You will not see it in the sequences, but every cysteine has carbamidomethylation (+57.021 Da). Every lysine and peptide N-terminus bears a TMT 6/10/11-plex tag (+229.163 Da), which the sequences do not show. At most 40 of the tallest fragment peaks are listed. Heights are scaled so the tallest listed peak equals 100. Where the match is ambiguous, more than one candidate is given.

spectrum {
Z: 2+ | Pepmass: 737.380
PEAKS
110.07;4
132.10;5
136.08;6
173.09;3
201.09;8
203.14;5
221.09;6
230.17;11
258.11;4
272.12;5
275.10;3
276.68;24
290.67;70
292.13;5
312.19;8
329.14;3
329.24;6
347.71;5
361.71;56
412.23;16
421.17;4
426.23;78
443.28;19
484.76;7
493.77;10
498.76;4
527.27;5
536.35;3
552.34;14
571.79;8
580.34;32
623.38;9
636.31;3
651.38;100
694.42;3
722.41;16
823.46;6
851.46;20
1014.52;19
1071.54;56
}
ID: VGGHAAEYGAEAL (prob. 0.99)
Calculated mass: 1472.7462 Da
Bond coverage: 11 of 12
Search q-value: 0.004
Protein: Hemoglobin subunit alpha (HBA, P01966)
Position in protein: 18-30
Organism: Bos taurus
Termini: one end was not made by the enzyme
Order not shown by the fragments: none
Marked peaks:
| m/z | ion |
|---|---|
| 110.07 | H immonium |
| 132.10 | y1 |
| 136.08 | Y immonium |
| 173.09 | int(AE-CO) |
| 201.09 | int(AE) |
| 203.14 | y2 |
| 221.09 | int(YG) |
| 230.17 | whole tag |
| 258.11 | int(GAE) |
| 272.12 | int(AAE) |
| 292.13 | int(YGA) |
| 329.14 | int(GAEA) |
| 329.24 | b1 |
| 361.71 | b6++ |
| 421.17 | int(AEYG) |
| 426.23 | b7++ |
| 443.28 | b3 |
| 498.76 | b8-H2O++ |
| 527.27 | b9-H2O++ |
| 552.34 | a4 |
| 571.79 | b10++ |
| 580.34 | b4 |
| 623.38 | a5 |
| 636.31 | b11++ |
| 651.38 | b5 |
| 694.42 | a6 |
| 722.41 | b6 |
| 823.46 | a7 |
| 851.46 | b7 |
| 1014.52 | b8 |
| 1071.54 | b9 |

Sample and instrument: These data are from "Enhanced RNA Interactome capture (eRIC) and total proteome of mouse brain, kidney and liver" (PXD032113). The specimen is from Mus musculus. Recorded for this sample: strain: C57BL/6J; genotype: wild type. The protease used was trypsin. Spectra from Orbitrap Fusion Lumos.